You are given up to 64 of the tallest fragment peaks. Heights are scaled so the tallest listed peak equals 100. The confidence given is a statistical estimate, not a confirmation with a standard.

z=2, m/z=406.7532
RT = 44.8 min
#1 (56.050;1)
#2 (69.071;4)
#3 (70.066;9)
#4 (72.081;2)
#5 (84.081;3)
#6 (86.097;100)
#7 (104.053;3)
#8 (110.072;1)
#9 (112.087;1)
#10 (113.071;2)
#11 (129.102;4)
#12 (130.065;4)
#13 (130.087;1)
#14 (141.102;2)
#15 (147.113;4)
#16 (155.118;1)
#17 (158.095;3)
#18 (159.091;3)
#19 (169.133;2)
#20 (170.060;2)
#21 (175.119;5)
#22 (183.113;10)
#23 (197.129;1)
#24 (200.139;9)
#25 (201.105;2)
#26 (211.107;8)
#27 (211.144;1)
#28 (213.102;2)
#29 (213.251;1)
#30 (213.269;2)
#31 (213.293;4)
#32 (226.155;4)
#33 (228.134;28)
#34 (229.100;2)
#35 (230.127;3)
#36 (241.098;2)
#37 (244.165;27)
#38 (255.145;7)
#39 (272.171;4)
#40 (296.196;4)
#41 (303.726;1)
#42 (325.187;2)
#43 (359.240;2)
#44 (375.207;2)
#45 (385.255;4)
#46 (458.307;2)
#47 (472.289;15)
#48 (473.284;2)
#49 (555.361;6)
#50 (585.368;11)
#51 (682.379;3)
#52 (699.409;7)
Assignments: 175.119 y1, 272.171 y2, 385.255 y3, 585.368 y5, 228.134 b2, 255.145 y2-NH3, 211.107 b2-NH3, 200.139 a2, 211.144 LP internal, 70.066 P immonium, 72.081 V immonium, 86.097 L/I immonium, 112.087 R-NH3 immonium
Best candidate: VQSILPR, 80% / VQISLPR, 10%
The peaks leave doubt about the order of one residue pair.
Measured neutral mass: 811.492 Da

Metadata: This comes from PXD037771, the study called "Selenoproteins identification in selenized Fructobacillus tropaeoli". Derived from Fructobacillus tropaeoli. Conditions of this sample: strain: CRL 2034; material: cell-free extract; medium: MRSf; time: 24 h growth; extract: size-exclusion chromatography selenium peak fraction, trypsin digest. enzyme=trypsin. Tandem mass spectra were obtained on Q Exactive HF by means of HCD fragmentation.